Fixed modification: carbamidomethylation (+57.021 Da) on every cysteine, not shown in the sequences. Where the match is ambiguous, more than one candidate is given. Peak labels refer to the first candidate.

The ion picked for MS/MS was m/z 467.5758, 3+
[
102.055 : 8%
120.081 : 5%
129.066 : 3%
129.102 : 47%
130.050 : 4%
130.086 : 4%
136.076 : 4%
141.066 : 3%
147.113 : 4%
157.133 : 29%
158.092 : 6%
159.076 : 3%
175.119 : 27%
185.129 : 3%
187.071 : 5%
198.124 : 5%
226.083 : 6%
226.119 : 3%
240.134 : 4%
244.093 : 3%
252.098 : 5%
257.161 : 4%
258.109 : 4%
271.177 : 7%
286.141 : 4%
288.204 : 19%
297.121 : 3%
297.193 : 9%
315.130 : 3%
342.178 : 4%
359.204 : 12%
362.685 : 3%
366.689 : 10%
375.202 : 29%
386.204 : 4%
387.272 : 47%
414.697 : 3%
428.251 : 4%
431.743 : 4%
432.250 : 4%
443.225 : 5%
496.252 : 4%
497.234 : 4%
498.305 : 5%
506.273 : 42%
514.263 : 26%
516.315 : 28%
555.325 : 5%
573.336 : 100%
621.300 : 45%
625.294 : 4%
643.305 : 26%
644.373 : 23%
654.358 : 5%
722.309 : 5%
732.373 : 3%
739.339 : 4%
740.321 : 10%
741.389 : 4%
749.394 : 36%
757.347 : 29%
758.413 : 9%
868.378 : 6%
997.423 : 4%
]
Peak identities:
102.055,Imm-E
120.081,b2-H2O++
129.066,internal GA
158.092,y1-NH3+
159.076,internal EG-CO
175.119,y1+
187.071,internal EG
226.083,internal EN-H2O
240.134,b2-NH3+
244.093,internal EN
257.161,b2+
258.109,internal QE
271.177,y2-NH3+
286.141,internal GEV
288.204,y2+
297.121,internal QEG-H2O
315.130,internal QEG
386.204,b3+
387.272,y3+
414.697,b8++
443.225,b4+
496.252,b5-H2O+
497.234,b5-NH3+
498.305,y4-H2O+
514.263,b5+
516.315,y4+
555.325,y5-H2O+
573.336,y5+
625.294,b6-H2O+
643.305,b6+
644.373,y6+
739.339,b7-H2O+
740.321,b7-NH3+
741.389,y7-NH3+
757.347,b7+
758.413,y7+
868.378,b9-NH3+
997.423,b10-NH3+
Proposed peptide: KQEGAENAGEVLR (0.99)
Modifications: none | Chemical formula: C57H97N19O22 | Theoretical neutral mass: 1399.7056 Da | Intensity explained: 59% | Bonds covered: 11 of 12 | From protein: Bifunctional aspartokinase/homoserine dehydrogenase 1 (KIW84_071920, A0A9D4ZWH6) | Position in protein: 826-838 | Protein's organism: Pisum sativum | Neutral mass: 1399.706 Da

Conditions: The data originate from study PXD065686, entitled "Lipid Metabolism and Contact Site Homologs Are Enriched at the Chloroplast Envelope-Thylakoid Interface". The sample was prepared from Lathyrus oleraceus. Conditions of this sample: material: chloroplast membrane fraction; extract: sucrose gradient membrane fraction, in-gel tryptic digest. The enzyme used for digestion was trypsin. What were the spectra measured on? Orbitrap Eclipse.